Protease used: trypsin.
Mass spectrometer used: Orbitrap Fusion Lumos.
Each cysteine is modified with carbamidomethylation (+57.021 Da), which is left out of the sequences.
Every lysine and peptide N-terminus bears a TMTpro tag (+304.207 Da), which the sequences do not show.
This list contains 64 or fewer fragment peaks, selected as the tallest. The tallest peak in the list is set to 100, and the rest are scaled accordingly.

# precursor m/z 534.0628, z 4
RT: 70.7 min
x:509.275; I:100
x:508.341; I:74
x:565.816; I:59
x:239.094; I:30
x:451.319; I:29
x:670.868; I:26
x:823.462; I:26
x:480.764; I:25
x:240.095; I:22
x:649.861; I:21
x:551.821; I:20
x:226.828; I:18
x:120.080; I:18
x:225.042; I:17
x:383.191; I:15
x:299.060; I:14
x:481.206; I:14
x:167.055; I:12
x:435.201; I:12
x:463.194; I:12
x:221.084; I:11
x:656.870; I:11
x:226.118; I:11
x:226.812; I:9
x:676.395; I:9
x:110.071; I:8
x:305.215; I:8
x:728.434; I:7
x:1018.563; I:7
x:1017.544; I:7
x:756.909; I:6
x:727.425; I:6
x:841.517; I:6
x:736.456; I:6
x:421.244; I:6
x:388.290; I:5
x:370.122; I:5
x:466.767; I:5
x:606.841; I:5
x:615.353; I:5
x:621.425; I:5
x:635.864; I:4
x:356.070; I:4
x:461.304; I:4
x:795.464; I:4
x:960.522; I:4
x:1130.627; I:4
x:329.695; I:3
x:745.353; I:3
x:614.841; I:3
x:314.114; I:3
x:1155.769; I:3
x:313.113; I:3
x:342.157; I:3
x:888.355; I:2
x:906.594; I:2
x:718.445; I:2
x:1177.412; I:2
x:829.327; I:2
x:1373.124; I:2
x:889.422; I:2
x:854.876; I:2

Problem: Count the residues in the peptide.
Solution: 15 residues.

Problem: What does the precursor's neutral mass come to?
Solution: 2132.222 Da, where the mass equals 4 times (m/z − 1.00728).

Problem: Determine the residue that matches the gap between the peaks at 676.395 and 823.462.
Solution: Subtraction gives 147.067, which matches the residue mass of phenylalanine (F) (147.068).

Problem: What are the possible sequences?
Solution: QATAFHGIPAVDLGK
Probability: 0.99

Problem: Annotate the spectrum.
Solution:
110.071 imm H
120.080 imm F
305.215 whole tag
342.157 int FHG
383.191 int PAVD
451.319 y1
480.764 b6++
508.341 y2
509.275 b7++
565.816 b8++
621.425 y3
649.861 b10++
676.395 b4
718.445 y4-H2O
736.456 y4
756.909 b12++
795.464 a5
823.462 b5
960.522 b6
1017.544 b7
1130.627 b8

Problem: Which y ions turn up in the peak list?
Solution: y1, y2, y3 and y4.